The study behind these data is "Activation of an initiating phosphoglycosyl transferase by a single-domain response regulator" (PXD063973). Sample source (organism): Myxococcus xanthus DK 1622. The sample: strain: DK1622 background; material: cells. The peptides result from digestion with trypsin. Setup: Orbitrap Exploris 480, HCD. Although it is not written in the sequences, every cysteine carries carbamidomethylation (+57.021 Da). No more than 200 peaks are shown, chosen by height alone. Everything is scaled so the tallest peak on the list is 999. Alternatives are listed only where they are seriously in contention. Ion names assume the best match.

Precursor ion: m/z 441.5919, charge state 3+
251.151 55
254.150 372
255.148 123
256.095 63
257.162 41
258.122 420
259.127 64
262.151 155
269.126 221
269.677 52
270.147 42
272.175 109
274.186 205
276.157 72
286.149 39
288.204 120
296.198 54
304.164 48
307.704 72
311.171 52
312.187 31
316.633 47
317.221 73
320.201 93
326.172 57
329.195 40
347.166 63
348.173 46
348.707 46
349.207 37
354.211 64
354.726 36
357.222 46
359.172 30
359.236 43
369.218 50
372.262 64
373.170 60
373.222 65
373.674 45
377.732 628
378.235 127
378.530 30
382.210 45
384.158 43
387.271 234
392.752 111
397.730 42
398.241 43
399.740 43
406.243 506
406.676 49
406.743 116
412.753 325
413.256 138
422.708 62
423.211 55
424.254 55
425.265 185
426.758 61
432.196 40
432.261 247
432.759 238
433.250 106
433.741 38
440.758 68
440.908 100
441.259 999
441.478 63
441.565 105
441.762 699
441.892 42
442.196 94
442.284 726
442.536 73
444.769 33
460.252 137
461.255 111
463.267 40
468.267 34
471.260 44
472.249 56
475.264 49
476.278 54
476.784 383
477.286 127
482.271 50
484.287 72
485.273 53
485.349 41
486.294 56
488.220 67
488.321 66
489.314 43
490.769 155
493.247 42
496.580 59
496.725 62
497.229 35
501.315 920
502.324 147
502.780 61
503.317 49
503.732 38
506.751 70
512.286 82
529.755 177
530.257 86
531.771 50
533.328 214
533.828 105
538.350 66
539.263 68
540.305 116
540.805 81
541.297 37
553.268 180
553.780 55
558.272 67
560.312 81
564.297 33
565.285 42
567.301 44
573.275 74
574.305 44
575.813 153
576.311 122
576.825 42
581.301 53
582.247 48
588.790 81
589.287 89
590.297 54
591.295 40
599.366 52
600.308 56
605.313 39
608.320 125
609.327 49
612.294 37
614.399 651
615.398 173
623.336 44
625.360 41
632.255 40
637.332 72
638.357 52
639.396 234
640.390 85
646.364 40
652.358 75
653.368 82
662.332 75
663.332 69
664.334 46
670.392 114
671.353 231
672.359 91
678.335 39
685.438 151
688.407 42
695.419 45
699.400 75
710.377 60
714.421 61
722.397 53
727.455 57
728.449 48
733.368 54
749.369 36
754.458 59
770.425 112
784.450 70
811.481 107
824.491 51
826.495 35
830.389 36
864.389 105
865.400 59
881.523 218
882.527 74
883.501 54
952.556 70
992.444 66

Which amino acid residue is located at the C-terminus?
Lysine, K.

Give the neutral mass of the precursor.
(m/z − 1.00728) × 3 = 1321.754 Da.

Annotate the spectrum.
372.262 (y3 +KPK); 485.349 (y4 +I); 727.455 (y6 +NQ); 824.491 (y7 +P); 412.753 (y7^2+); 881.523 (y8 +G); 952.556 (y9 +A); 476.784 (y9^2+); 533.328 (y10^2+ +L); 258.122 (b2 +AW); 710.377 (b7); 540.305 (b10^2+ +QIK); 468.267 (y9-17^2+); 259.127 (b2 13C); 413.256 (y7^2+ 13C); 477.286 (y9^2+ 13C); 533.828 (y10^2+ 13C); 540.805 (b10^2+ 13C); 882.527 (y8 13C)

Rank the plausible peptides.
AWLAGPNQIKPK
Reliability: confident
Not ruled out: none found